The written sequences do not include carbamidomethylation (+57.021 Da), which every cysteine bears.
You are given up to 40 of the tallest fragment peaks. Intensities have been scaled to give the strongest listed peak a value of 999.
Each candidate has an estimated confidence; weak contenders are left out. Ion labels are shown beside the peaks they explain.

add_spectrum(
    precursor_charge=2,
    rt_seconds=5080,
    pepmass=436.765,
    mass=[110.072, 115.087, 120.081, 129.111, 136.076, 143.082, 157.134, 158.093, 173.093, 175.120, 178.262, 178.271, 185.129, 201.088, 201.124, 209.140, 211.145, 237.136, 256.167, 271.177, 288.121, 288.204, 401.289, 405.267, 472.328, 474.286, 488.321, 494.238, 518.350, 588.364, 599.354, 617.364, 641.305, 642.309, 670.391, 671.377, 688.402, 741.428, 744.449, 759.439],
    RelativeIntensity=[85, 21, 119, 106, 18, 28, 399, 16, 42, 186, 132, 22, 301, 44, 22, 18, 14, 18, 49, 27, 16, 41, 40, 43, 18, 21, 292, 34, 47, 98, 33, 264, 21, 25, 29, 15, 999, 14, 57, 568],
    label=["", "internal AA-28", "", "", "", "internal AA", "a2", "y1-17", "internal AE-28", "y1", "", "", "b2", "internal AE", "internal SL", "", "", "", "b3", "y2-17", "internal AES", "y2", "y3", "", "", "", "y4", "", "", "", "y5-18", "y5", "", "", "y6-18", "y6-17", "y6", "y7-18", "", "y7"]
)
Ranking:
1) LAAESLLR (confidence 0.99)
Elemental formula: C38H69N11O12
Measured neutral mass: 871.515 Da

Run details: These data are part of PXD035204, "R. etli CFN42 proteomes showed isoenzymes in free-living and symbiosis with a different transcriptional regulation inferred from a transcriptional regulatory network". Sampled organism(s): Rhizobium etli CFN 42. Sample conditions: strain: CFN42; material: bacteroids from root nodules; setting: symbiosis with Phaseolus vulgaris; time: 18 days post-inoculation. Digestion of the proteins employed trypsin. Instrument: LTQ, HCD.